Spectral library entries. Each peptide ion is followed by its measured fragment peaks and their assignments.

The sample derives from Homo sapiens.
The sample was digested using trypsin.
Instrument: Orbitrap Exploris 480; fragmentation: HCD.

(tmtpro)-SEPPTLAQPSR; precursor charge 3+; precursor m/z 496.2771
(110.0712,15.4)
(112.0868,4.5) "R-17 immonium"
(115.0865,3.1)
(116.0706,3.8)
(136.0756,4.4)
(157.0970,9.6) "internal PS-28"
(158.0923,5.9) "y1-17"
(159.1127,3.6)
(167.0814,10.2) "internal PS-18"
(171.1125,3.8) "internal PT-28"
(175.1188,32.2) "y1"
(181.0970,5.1) "internal PT-18"
(185.0919,16.1) "internal PS"
(197.1282,3.0)
(199.1076,3.5) "internal PT"
(200.1029,4.1) "internal AQ"
(202.1185,2.8)
(230.1700,12.2)
(235.1290,2.7) "y4-18^2"
(245.1242,5.5) "y2-17"
(248.1939,2.8)
(252.1443,3.6)
(262.1508,3.4) "y2"
(266.1496,3.7)
(278.1497,5.2) "internal PPT-18"
(296.1606,3.2) "internal PPT"
(305.2142,15.8) "intact tag"
(322.1874,3.1)
(342.1768,20.8) "y3-17"
(359.2035,29.2) "y3"
(363.2386,3.2)
(364.2527,3.0) "a1"
(374.2353,7.0)
(376.2511,3.0)
(388.2878,3.1)
(392.2462,26.0) "b1"
(418.2983,5.1)
(442.2634,4.6)
(451.3196,22.2)
(452.2243,2.6)
(469.2514,4.9) "y4-18"
(470.2348,6.6) "y4-17"
(473.2671,3.4)
(479.2722,3.1)
(487.2620,10.1) "y4"
(493.2943,18.8) "a2"
(503.2784,11.0) "b2-18"
(508.3413,3.7)
(521.2887,100.0) "b2"
(558.2990,33.6) "y5"
(580.3618,9.2)
(618.3416,15.3) "b3"
(634.3730,3.1)
(671.3831,19.0) "y6"
(691.3943,3.0)
(709.4047,12.2)
(772.4301,14.3) "y7"
(782.4152,7.0)
(798.4309,10.6) "b5-18"
(808.4744,4.0)
(816.4421,6.7) "b5"
(851.4728,13.1) "y8-18"
(869.4831,13.7) "y8"
(895.5048,5.3)
P(correct): 99%

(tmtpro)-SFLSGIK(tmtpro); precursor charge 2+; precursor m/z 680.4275
(110.0712,28.1)
(116.0705,7.6)
(120.0807,16.9) "F immonium"
(136.0755,13.8)
(173.1493,10.4)
(175.1186,16.9)
(183.1490,25.1)
(197.1283,11.2)
(199.1075,9.1)
(211.1437,9.8)
(213.0868,9.0)
(227.1023,14.7)
(230.1699,75.8)
(241.0816,12.4)
(248.1938,8.4)
(259.0923,10.5)
(274.6894,10.5)
(305.2140,62.8) "intact tag"
(326.1705,15.4)
(342.1292,8.2)
(356.1447,7.2)
(364.2512,36.1) "a1"
(388.2874,15.6)
(390.3032,32.8)
(392.2460,26.2) "b1"
(406.2615,13.5)
(418.2980,72.7)
(420.2417,10.3)
(440.2132,8.6)
(451.3193,100.0) "y1"
(472.2025,8.6)
(505.2928,8.5)
(505.3298,15.6)
(511.2505,8.6)
(511.3183,7.3) "a2"
(519.2733,32.7)
(519.3453,37.5)
(538.7676,11.9)
(539.3140,17.4) "b2"
(548.3723,79.3)
(580.3618,18.3)
(601.2452,51.5)
(603.3790,11.4)
(604.3605,18.7)
(621.4252,9.7) "y3"
(624.4037,7.2) "a3"
(634.3722,64.6)
(635.3668,10.8)
(635.4060,7.8)
(652.3982,16.5) "b3"
(672.2831,27.7)
(706.3679,7.2)
(708.4569,14.7) "y4"
(739.4292,10.3) "b4"
(745.4412,13.1)
(746.4445,15.2)
(796.4518,17.8) "b5"
(875.4878,11.2)
(881.5403,7.4) "a6"
(909.5327,12.7) "b6"
(944.6088,12.3)
(1203.7275,11.2)
(1204.7317,28.2)
(1205.7323,34.4)
P(correct): 99%

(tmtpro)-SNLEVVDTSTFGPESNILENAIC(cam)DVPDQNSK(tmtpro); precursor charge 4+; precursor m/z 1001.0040
(110.0712,37.9)
(120.0808,18.2) "F immonium"
(152.0566,7.6)
(159.0915,12.1)
(213.0870,9.2) "internal PD"
(217.0817,10.6) "internal DT"
(227.1024,10.3) "internal PE"
(230.1700,26.5)
(251.1502,11.5)
(276.0646,17.4) "internal C(cam)D"
(284.1240,7.0) "internal GPE"
(298.1397,6.8)
(305.2143,15.3) "intact tag"
(314.1708,7.9) "internal VVD"
(341.1455,10.1) "internal PDQ"
(374.7114,23.3)
(375.1330,7.4) "internal C(cam)DV"
(388.2878,11.6)
(389.1487,7.6) "internal IC(cam)D"
(415.7567,19.4)
(420.2412,12.7)
(424.2457,43.4)
(428.1774,7.6) "internal PESN"
(451.3198,58.9) "y1"
(473.7797,13.5)
(496.7700,30.2) "y6^2"
(506.2893,13.8) "b2"
(538.3522,26.4) "y2"
(541.2615,7.6) "internal PESNI"
(580.3623,48.1)
(581.8173,12.6)
(619.3735,23.6) "b3"
(626.2476,9.6)
(652.3945,21.4) "y3"
(693.4462,53.9)
(695.2988,12.3)
(748.4158,100.0) "b4"
(763.4277,9.8) "y4-17"
(780.4539,16.9) "y4"
(784.3360,25.4)
(810.3257,40.5)
(830.5057,40.3)
(847.4841,76.7) "b5"
(895.4801,13.9) "y5"
(943.5904,11.4)
(946.5527,35.3) "b6"
(975.5090,8.2) "y6-17"
(992.5332,93.9) "y6"
(996.4016,19.1)
(1014.6241,7.1)
(1061.5793,24.9) "b7"
(1091.6014,6.9) "y7"
(1125.4474,26.4)
(1162.6265,10.3) "b8"
(1174.6572,7.3)
(1212.4729,7.8)
(1269.5016,16.8)
(1332.6976,10.0) "b10-18"
(1366.6621,8.4) "y9"
(1382.5857,12.3)
(1423.1428,7.1)
(1479.7588,6.7)
(1496.6272,7.3)
(1567.6650,6.9)
P(correct): 99%